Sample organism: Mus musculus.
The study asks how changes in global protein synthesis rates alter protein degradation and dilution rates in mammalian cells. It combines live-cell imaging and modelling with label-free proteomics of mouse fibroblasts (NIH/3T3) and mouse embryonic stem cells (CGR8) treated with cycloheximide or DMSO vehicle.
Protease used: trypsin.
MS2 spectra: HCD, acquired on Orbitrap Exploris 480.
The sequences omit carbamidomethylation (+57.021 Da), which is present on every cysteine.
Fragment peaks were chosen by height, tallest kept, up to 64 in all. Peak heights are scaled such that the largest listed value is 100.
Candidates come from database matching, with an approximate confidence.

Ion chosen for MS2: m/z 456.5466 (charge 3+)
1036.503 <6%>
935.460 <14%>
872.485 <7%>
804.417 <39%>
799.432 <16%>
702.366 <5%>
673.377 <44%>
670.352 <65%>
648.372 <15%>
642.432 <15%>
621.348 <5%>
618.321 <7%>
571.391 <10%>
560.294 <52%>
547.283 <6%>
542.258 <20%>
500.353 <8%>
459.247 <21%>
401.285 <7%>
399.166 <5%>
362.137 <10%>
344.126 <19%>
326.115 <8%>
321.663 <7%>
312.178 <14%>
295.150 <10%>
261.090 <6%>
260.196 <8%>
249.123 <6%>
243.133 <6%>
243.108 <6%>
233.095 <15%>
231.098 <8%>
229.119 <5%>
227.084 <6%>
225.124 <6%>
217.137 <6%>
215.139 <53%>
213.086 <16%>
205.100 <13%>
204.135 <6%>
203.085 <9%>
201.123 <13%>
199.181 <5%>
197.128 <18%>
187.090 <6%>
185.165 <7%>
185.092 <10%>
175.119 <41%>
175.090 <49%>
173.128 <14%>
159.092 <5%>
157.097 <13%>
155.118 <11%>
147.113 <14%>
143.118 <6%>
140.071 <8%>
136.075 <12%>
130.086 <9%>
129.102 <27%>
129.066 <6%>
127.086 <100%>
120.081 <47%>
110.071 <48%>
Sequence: AMETMMLTFHR, 99%
Molecular formula: C58H94N16O16S3
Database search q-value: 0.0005
Protein match: Protein S100-A10 (S100a10, P08207)
Location: 8-18
Organism: Mus musculus
Precursor neutral mass: 1366.618 Da
Termini: one end was not made by the enzyme
Peak annotations:
1036.503 <6%> [y8]
935.460 <14%> [y7]
872.485 <7%> [?]
804.417 <39%> [y6]
799.432 <16%> [?]
702.366 <5%> [?]
673.377 <44%> [y5]
670.352 <65%> [?]
648.372 <15%> [?]
642.432 <15%> [?]
621.348 <5%> [?]
618.321 <7%> [?]
571.391 <10%> [?]
560.294 <52%> [y4]
547.283 <6%> [?]
542.258 <20%> [?]
500.353 <8%> [?]
459.247 <21%> [y3]
401.285 <7%> [?]
399.166 <5%> [?]
362.137 <10%> [int. MET]
344.126 <19%> [int. MET-H2O]
326.115 <8%> [?]
321.663 <7%> [?]
312.178 <14%> [y2]
295.150 <10%> [y2-NH3]
261.090 <6%> [?]
260.196 <8%> [?]
249.123 <6%> [?]
243.133 <6%> [?]
243.108 <6%> [?]
233.095 <15%> [?]
231.098 <8%> [?]
229.119 <5%> [?]
227.084 <6%> [?]
225.124 <6%> [?]
217.137 <6%> [?]
215.139 <53%> [?]
213.086 <16%> [?]
205.100 <13%> [?]
204.135 <6%> [?]
203.085 <9%> [b2]
201.123 <13%> [?]
199.181 <5%> [?]
197.128 <18%> [?]
187.090 <6%> [?]
185.165 <7%> [?]
185.092 <10%> [?]
175.119 <41%> [y1]
175.090 <49%> [a2]
173.128 <14%> [?]
159.092 <5%> [?]
157.097 <13%> [?]
155.118 <11%> [?]
147.113 <14%> [?]
143.118 <6%> [?]
140.071 <8%> [?]
136.075 <12%> [?]
130.086 <9%> [?]
129.102 <27%> [?]
129.066 <6%> [?]
127.086 <100%> [?]
120.081 <47%> [imm. F]
110.071 <48%> [imm. H]